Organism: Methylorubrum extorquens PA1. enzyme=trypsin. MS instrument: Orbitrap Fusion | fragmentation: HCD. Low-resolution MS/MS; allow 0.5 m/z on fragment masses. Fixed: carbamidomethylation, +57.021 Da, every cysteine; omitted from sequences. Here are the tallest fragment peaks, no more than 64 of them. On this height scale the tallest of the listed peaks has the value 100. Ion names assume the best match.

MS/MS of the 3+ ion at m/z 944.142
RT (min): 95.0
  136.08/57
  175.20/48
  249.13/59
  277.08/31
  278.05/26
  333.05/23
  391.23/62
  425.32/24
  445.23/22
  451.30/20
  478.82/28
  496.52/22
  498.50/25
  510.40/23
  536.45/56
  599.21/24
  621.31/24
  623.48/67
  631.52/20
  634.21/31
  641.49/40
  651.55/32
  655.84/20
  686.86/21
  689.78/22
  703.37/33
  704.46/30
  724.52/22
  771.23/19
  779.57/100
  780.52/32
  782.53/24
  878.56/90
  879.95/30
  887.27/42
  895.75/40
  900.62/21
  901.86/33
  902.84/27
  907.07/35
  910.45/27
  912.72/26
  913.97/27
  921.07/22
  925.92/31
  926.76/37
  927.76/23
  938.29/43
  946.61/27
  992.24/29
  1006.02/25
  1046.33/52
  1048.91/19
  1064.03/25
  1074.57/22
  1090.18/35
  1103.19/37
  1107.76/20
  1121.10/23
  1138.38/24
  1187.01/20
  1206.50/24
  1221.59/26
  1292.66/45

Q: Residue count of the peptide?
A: Residues: 25.

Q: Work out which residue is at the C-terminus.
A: Arginine [R].

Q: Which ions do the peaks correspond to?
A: 175.20 = y1 +R, 536.45 = y4 +TFL, 651.55 = y5 +D, 779.57 = y6 +Q, 878.56 = y7 +V, 496.52 = y8^2 +L, 1221.59 = y10 +DD, 1292.66 = y11 +A, 895.75 = y16^2, 1046.33 = y19^2 +SLT, 277.08 = b2 +LY, 391.23 = b3 +N, 1138.38 = y21-H2O^2, 249.13 = a2, 510.40 = a4, 938.29 = precursor-H2O^3, 136.08 = Y immonium, 780.52 = y6 M+1

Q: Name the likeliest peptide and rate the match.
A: LYNFAMSLTKNPSAADDLVQDTFLR (prob. 99%)

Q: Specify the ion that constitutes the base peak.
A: mz=779.57; ion=y6; description=the last 6 residues (QDTFLR), charge 1+